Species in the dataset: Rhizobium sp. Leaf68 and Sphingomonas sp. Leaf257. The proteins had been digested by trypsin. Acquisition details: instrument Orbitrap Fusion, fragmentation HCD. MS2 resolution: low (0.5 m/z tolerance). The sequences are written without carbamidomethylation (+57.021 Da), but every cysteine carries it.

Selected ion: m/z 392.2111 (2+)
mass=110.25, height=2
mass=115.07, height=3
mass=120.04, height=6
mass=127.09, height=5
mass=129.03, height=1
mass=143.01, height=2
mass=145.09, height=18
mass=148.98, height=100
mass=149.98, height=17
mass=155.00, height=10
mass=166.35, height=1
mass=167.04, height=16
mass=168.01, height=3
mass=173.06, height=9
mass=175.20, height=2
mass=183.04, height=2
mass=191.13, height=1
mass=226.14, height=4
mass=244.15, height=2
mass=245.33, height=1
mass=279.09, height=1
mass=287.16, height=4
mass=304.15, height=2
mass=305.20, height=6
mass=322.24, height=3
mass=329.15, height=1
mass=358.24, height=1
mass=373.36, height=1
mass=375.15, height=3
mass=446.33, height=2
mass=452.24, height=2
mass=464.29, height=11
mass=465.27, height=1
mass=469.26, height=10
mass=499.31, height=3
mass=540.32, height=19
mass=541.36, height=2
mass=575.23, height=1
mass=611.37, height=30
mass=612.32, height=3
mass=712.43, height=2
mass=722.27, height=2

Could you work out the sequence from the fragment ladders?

At charge 2+, a precursor m/z of 392.2111 gives a neutral mass of 782.408 Da.

The y series goes from the C-terminus, and its starting value is water plus a proton (19.018):
y2 322.24: +303.22 = a gap that fits F + R, or M(+15.99) + R (order open)
y3 469.26: +147.02 = F
y4 540.32: +71.06 = A
y5 611.37: +71.05 = A
y6 712.43: +101.06 = T
Subtracting the last y ion from MH+: 70.98 = A

That gives ATAAF{303.22}; these steps do not settle the rest.

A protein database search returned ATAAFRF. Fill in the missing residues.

303.22 = RF (calculated 303.170)
Its calculated mass is 782.408 Da, and the precursor gives 782.408.

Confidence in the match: 99%
Peak identities:
322.24  y2
469.26  y3
540.32  y4
611.37  y5
712.43  y6
173.06  b2
305.20  y2-NH3
155.00  b2-H2O
226.14  b3-H2O
145.09  a2
287.16  a4
120.04  imm F
541.36  y4 iso1
612.32  y5 iso1